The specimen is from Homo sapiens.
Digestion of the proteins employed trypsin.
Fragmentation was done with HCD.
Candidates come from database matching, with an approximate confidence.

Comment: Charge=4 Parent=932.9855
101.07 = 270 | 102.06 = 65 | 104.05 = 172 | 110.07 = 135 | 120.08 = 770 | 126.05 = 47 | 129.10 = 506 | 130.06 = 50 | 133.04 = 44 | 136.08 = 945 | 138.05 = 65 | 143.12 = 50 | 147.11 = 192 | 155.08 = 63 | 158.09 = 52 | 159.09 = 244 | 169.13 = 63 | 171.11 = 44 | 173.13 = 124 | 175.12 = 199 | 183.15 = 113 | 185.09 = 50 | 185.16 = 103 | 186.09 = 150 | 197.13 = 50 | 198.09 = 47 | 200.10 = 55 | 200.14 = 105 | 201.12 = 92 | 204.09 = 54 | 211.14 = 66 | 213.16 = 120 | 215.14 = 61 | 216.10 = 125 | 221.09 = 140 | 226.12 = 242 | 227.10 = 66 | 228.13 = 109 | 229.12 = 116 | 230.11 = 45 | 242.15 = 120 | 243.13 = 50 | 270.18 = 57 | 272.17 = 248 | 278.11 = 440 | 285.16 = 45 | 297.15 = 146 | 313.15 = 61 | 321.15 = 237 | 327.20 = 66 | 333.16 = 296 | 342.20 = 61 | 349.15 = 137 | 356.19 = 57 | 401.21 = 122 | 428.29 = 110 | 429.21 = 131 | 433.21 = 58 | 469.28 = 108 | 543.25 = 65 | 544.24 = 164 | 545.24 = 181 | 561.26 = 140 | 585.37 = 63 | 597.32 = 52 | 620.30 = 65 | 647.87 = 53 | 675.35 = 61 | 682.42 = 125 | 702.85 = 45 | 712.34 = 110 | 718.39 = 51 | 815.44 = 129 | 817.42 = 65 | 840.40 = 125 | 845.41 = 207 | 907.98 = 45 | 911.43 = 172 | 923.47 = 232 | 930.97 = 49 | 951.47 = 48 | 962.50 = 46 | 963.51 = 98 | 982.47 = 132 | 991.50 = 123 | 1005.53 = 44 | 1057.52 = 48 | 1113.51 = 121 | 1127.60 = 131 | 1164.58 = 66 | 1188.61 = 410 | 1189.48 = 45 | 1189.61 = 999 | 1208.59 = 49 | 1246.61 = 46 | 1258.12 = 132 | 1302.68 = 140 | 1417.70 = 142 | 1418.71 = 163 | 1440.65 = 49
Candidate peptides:
1. YGGAPQ[+0.9840]ALTLKLPVTINKFFQPTEMAAQDFFQR: uncertain, 45%
2. YGGAPQALTLKLPVTINKFFQPTEMAAQDFFQR at M+1: outside chance, 30%
3. YGGAPQALTLKLPVTIN[+0.9840]KFFQPTEMAAQDFFQR: outside chance, 5%
4. YGGAPQALTLKLPVTINKFFQ[+0.9840]PTEMAAQDFFQR: outside chance, 5%
Protein's organism: Homo sapiens
Labelled peaks under the best match:
immonium Y: 136.08
immonium F: 120.08
b(3): 278.11
immonium Q: 101.07
int. GAP: 226.12
a(4): 321.15
y(1): 175.12
immonium M: 104.05
y(7): 911.43
int. GGA: 186.09
b(2): 221.09
b(4): 349.15
y(21) 2+: 1258.12
y(8): 982.47
y(29) 3+: 1127.60
y(6): 840.40
y(9): 1113.51
y(5): 712.34
immonium E: 102.06
y(1)-NH3: 158.09
y(4): 597.32
y(12): 1440.65